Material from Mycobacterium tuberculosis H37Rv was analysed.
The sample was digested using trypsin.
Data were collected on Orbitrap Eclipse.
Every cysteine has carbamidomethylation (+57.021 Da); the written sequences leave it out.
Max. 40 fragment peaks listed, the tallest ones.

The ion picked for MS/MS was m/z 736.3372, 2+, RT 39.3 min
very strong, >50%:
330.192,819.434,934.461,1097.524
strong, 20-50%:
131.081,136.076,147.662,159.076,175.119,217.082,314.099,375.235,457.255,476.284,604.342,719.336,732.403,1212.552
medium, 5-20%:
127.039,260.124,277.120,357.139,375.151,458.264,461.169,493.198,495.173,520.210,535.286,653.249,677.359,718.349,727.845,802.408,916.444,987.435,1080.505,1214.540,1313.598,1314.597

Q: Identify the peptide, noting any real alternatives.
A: SATDYDSQQTSLR (99%)

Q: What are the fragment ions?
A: y1+ = 175.119 | y3+ = 375.235 | y4+ = 476.284 | y5+ = 604.342 | y6+ = 732.403 | y7+ = 819.434 | y8+ = 934.461 | y9+ = 1097.524 | y10+ = 1212.552 | y11+ = 1313.598 | b2+ = 159.076 | b3+ = 260.124 | b4+ = 375.151 | b6+ = 653.249 | y7-NH3+ = 802.408 | y8-H2O+ = 916.444 | y9-NH3+ = 1080.505 | b4-H2O+ = 357.139 | b5-H2O+ = 520.210 | a2+ = 131.081 | int. TD = 217.082 | int. TDYD = 495.173 | Imm-Y = 136.076 | y11+ iso1 = 1314.597

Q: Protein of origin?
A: Ribonuclease VapC17 (vapC17, P9WF95), residues 45 to 57.